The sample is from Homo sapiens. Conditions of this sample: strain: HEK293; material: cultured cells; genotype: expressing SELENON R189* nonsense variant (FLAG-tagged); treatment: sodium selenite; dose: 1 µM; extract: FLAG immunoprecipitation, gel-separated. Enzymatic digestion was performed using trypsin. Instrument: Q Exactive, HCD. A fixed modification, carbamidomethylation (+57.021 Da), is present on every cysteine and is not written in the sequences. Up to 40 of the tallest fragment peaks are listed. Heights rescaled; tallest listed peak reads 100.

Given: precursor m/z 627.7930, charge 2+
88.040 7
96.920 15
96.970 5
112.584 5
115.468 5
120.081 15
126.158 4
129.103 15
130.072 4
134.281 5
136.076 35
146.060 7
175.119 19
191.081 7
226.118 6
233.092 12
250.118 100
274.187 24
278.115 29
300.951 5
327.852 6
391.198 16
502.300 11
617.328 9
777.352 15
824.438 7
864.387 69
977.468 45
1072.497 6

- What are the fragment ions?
  175.12 (y1 +R), 274.19 (y2 +V), 502.30 (y4 +VE), 617.33 (y5 +D), 777.35 (y6 +C), 864.39 (y7 +S), 977.47 (y8 +L), 278.12 (b2 +NY), 391.20 (b3 +L), 250.12 (a2), 88.04 (immonium D), 136.08 (immonium Y)

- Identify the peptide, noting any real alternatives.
  NYLSCDVEVR
Assignment confidence: 99%
Not ruled out: -